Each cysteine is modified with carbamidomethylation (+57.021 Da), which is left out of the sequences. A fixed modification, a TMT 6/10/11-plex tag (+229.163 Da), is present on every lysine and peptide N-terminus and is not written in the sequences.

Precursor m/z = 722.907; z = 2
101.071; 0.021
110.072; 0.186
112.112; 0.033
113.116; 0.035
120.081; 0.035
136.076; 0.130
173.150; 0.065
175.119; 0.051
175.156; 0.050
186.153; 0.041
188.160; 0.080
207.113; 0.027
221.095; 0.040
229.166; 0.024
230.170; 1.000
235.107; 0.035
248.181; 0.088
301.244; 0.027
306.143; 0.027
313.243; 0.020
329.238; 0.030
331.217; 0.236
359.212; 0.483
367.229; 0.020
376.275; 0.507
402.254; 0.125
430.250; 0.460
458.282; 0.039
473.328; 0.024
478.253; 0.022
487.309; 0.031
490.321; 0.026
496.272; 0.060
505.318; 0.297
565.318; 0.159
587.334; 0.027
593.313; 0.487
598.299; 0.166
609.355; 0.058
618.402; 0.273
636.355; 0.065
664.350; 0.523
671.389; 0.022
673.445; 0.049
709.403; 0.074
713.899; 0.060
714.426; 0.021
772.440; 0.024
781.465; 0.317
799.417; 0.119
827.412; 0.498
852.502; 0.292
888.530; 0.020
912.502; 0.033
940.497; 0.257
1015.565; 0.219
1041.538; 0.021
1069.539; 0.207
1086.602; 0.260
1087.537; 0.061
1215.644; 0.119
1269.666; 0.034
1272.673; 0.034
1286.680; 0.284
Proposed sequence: EAYAYLEK, firm
Modifications: only the fixed ones | Chemical formula: C62[13C]8H107N11[15N]2O19 | Monoisotopic mass: 1443.8015 Da | Explained intensity: 78% | Cleavages seen: 7 of 7
Explained peaks:
230.17  tag ion
664.35  b4
376.28  y1
827.41  b5
593.31  b3
359.21  b1
430.25  b2
781.47  y4
505.32  y2
852.50  y5
618.40  y3
1086.60  y7
940.50  b6
331.22  a1
1015.57  y6
1069.54  b7
565.32  a3
136.08  imm Y
402.25  a2
799.42  a5
636.36  a4
713.90  precursor-H2O++
235.11  internal-AY
912.50  a6
487.31  y2-H2O
306.14  internal-AYA
207.11  internal-AY-CO
1041.54  a7

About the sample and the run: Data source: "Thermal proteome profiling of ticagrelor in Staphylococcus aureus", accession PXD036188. The sample material stems from Staphylococcus aureus. Conditions of this sample: tmt mix: ticagrelor doses and temperatures (2D thermal proteome profiling). Proteins were digested with trypsin. MS instrument: Q Exactive.